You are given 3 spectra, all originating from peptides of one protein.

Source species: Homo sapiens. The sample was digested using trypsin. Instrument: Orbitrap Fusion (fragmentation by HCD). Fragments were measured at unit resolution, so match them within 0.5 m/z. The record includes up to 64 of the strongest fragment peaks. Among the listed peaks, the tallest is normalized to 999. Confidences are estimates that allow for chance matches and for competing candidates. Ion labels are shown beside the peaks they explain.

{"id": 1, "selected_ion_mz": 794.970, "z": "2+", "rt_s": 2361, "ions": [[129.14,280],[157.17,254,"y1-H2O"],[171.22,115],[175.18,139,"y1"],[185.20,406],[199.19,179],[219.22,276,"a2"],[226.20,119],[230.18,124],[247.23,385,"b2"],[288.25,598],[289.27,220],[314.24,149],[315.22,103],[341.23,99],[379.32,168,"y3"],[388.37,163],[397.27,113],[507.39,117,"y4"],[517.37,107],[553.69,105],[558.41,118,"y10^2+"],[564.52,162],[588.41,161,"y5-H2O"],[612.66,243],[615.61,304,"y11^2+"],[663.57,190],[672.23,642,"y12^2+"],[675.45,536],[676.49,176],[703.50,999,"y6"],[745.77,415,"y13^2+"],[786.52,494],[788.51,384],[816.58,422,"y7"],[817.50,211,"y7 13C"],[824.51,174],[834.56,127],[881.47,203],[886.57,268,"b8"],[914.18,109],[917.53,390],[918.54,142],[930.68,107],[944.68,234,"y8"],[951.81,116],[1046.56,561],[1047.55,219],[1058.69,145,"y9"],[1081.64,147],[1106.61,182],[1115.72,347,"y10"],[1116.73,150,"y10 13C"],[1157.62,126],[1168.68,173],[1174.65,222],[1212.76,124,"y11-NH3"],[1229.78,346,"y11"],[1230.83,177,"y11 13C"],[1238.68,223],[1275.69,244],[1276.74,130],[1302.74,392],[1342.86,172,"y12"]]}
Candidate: VFLNGNKLPVKGFR - 0.99

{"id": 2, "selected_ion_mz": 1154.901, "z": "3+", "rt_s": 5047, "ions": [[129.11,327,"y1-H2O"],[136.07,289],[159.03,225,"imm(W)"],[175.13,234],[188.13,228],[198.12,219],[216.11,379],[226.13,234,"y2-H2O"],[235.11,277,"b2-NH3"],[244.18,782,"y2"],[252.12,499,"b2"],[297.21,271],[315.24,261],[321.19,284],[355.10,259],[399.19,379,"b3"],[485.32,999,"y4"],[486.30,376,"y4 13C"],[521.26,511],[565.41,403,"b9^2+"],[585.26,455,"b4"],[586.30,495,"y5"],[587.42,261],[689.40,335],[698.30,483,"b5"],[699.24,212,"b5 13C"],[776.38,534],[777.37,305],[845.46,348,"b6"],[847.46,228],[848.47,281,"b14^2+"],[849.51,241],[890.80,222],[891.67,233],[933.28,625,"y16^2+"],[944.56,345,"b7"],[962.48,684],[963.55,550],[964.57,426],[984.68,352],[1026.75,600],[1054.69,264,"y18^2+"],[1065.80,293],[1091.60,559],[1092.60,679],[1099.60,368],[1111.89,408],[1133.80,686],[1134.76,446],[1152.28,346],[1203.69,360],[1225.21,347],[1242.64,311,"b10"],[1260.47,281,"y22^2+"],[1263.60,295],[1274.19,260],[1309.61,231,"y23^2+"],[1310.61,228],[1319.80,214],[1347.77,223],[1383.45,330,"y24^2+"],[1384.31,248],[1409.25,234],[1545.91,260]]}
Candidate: NHM(+15.99)WIFVNALIENPTFDSQTKENMTLQPK - 0.99

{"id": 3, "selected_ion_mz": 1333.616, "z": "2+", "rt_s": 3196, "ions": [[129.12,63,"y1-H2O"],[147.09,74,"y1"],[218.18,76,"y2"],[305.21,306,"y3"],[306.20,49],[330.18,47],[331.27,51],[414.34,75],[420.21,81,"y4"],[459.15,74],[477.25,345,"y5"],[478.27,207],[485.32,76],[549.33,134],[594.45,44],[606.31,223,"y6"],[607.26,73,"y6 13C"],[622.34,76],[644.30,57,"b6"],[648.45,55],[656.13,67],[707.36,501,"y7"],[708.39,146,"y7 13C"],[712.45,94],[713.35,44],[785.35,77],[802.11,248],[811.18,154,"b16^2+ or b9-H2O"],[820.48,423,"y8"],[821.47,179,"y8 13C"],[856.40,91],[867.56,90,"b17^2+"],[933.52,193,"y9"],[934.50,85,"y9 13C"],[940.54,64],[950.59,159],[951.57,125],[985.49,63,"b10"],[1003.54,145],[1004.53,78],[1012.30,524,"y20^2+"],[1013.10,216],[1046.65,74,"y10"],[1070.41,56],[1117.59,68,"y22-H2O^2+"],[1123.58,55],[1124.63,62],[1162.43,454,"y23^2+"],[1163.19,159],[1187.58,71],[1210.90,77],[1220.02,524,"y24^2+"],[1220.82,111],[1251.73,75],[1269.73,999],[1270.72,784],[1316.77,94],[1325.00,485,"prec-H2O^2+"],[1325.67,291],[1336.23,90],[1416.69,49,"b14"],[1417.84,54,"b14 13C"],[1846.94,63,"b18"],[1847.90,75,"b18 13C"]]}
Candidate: LDDANDAGGRNSTECTLILTEGDSAK - 0.99

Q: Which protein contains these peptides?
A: DNA topoisomerase 2-alpha (TOP2A, P11388).